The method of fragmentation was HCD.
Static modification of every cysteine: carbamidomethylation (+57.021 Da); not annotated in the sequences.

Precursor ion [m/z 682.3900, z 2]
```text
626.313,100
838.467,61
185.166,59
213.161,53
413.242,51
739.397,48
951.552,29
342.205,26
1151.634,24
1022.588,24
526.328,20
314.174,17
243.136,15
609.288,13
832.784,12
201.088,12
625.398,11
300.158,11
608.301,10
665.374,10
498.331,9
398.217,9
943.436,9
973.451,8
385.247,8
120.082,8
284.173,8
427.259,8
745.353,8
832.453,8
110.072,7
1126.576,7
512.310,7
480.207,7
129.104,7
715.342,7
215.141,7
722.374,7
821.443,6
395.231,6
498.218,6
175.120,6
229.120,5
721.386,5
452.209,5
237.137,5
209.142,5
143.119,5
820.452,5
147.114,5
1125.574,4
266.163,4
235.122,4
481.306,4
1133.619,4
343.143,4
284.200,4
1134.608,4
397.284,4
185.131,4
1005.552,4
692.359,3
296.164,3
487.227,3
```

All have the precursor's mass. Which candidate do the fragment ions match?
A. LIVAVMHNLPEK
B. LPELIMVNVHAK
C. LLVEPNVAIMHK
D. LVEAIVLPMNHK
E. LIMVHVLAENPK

D, namely LVEAIVLPMNHK. How many b and y ions match? 2 for A, 1 for B, 2 for C, 14 for D and 1 for E.

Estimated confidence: 99%
Identified fragments: y5 626.313; y7 838.467; a2 185.166; b2 213.161; b4 413.242; y6 739.397; y8 951.552; b3 342.205; y10 1151.634; y9 1022.588; b5 526.328; internal EAI 314.174; y5-NH3 609.288; internal EA 201.088; b6 625.398; internal VEA 300.158; a5 498.331; y3 398.217; a4 385.247; y2 284.173; Imm-H 110.072; internal PMNH 480.207; y1-H2O 129.104; y6-NH3 722.374; y7-NH3 821.443; b4-H2O 395.231; internal VE 229.120; y1 147.114; y2-H2O 266.163; y10-H2O 1133.619; internal PMN 343.143; internal AIV 284.200; y10-NH3 1134.608; internal AIVL 397.284; internal AI 185.131; internal EAI-H2O 296.164